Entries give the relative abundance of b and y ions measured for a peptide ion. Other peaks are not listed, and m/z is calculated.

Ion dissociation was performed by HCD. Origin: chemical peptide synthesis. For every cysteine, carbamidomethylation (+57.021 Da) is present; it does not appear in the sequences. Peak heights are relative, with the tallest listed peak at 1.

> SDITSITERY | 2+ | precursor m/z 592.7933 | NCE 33
(182.081,0.150) "y1+"
(203.066,0.180) "b2+"
(316.150,0.130) "b3+"
(338.182,0.060) "y2+"
(417.198,0.100) "b4+"
(467.225,0.070) "y3+"
(568.273,0.400) "y4+"
(681.357,0.250) "y5+"
(768.389,0.720) "y6+"
(869.436,1.000) "y7+"
(982.520,0.110) "y8+"
(1003.505,0.030) "b9+"

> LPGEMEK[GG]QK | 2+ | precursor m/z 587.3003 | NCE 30
(147.113,0.030) "y1+"
(211.144,0.030) "b2+"
(268.166,0.010) "b3+"
(275.171,0.020) "y2+"
(397.208,0.020) "b4+"
(482.232,0.010) "y7++"
(517.309,0.040) "y3+"
(530.758,1.000) "y8++"
(646.352,0.040) "y4+"
(777.392,0.070) "y5+"
(906.435,0.030) "y6+"
(963.456,0.210) "y7+"
(1060.509,0.080) "y8+"

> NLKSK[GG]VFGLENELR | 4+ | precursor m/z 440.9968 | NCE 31
(175.119,0.460) "y1+"
(228.134,0.170) "b2+"
(266.148,0.040) "y4++"
(288.203,0.680) "y2+"
(330.669,0.010) "y5++"
(356.229,0.040) "b3+"
(387.211,0.020) "y6++"
(417.246,0.390) "y3+"
(443.261,0.060) "b4+"
(466.272,0.030) "b7++"
(494.782,0.070) "b8++"
(531.289,1.000) "y4+"
(551.324,0.050) "b9++"
(660.331,0.330) "y5+"
(685.399,0.050) "b5+"
(773.415,0.030) "y6+"
(784.468,0.070) "b6+"
(830.437,0.070) "y7+"
(977.505,0.010) "y8+"
(988.557,0.040) "b8+"

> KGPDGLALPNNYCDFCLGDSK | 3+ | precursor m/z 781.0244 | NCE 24
(147.113,0.020) "y1+"
(234.145,0.130) "y2+"
(349.172,0.040) "y3+"
(398.203,0.020) "b4+"
(406.193,0.190) "y4+"
(425.245,0.020) "b9++"
(482.267,0.010) "b10++"
(519.277,0.090) "y5+"
(539.288,0.160) "b11++"
(551.221,0.100) "y9++"
(568.309,0.070) "b6+"
(620.820,0.230) "b12++"
(632.752,0.080) "y10++"
(639.346,0.180) "b7+"
(679.308,0.130) "y6+"
(689.774,0.030) "y11++"
(700.835,0.020) "b13++"
(752.430,1.000) "b8+"
(758.348,0.020) "b14++"
(795.322,0.420) "y13++"
(826.376,0.140) "y7+"
(831.883,0.020) "b15++"
(851.864,0.030) "y14++"
(911.898,0.010) "b16++"
(941.403,0.240) "y8+"
(963.526,0.120) "b10+"
(1077.569,0.150) "b11+"
(1101.434,0.450) "y9+"
(1240.632,0.060) "b12+"
(1264.497,0.110) "y10+"
(1378.540,0.040) "y11+"
(1492.583,0.020) "y12+"
(1589.636,0.010) "y13+"